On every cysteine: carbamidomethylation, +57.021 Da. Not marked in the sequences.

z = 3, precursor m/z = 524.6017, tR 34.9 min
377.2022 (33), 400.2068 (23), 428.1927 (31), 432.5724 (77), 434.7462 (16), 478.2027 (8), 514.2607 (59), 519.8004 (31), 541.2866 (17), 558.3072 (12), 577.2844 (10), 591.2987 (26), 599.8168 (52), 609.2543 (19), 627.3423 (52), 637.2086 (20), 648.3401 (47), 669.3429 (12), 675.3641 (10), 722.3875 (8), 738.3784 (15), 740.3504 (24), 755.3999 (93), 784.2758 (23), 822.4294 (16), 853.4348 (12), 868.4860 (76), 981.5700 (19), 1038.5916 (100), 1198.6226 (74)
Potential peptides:
1) FEPCGLIQLHAMR - very strong
PTMs: only the fixed ones
Theoretical neutral mass: 1570.7748 Da
Error: +5.4 ppm
Matched intensity: 71%
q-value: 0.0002
Neutral mass: 1570.783 Da
Assignments:
377.2022 33 y3
400.2068 23 n/a
428.1927 31 n/a
432.5724 77 n/a
434.7462 16 y7^2
478.2027 8 n/a
514.2607 59 y4
519.8004 31 y9^2
541.2866 17 internal PCGLI
558.3072 12 n/a
577.2844 10 n/a
591.2987 26 y10-NH3^2
599.8168 52 y10^2
609.2543 19 n/a
627.3423 52 y5
637.2086 20 n/a
648.3401 47 y11^2
669.3429 12 internal PCGLIQ
675.3641 10 n/a
722.3875 8 n/a
738.3784 15 y6-NH3
740.3504 24 n/a
755.3999 93 y6
784.2758 23 n/a
822.4294 16 n/a
853.4348 12 n/a
868.4860 76 y7
981.5700 19 y8
1038.5916 100 y9
1198.6226 74 y10

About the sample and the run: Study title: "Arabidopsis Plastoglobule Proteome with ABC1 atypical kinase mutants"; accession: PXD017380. Derived from Arabidopsis thaliana. The sample: strain: Col-0; time: 2.5 weeks growth; medium: soil, 16 hour photoperiod. The peptides result from digestion with trypsin. The measurements were made on Q Exactive.